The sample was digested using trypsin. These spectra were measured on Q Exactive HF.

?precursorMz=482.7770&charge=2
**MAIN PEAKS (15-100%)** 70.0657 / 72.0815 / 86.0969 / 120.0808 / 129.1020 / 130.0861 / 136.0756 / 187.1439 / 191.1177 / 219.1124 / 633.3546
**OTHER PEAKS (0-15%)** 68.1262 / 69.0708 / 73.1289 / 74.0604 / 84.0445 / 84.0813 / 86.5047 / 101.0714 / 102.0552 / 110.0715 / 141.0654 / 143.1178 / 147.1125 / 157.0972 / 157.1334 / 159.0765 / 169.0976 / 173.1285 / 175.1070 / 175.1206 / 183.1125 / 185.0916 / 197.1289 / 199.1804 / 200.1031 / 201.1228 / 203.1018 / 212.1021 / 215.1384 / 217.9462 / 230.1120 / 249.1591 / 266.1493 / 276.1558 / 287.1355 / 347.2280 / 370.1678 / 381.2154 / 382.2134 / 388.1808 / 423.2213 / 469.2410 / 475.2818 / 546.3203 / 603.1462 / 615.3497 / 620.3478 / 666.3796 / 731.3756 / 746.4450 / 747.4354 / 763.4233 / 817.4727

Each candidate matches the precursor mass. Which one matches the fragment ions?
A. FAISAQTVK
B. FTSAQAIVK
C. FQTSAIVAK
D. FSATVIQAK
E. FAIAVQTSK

A; FAISAQTVK.

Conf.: 99%
Annotation:
72.0815 imm V
74.0604 imm T
84.0445 imm Q-17
84.0813 imm K-17
86.0969 imm L/I
101.0714 imm Q
120.0808 imm F
129.1020 y1-18
130.0861 y1-17
141.0654 int. SA-18
147.1125 y1
159.0765 int. SA
173.1285 int. IS-28
183.1125 int. IS-18
191.1177 a2
200.1031 int. AQ
201.1228 int. IS
212.1021 int. QT-18
219.1124 b2
230.1120 int. QT
287.1355 int. SAQ
347.2280 y3
388.1808 int. SAQT
475.2818 y4
546.3203 y5
615.3497 y6-18
633.3546 y6
746.4450 y7
817.4727 y8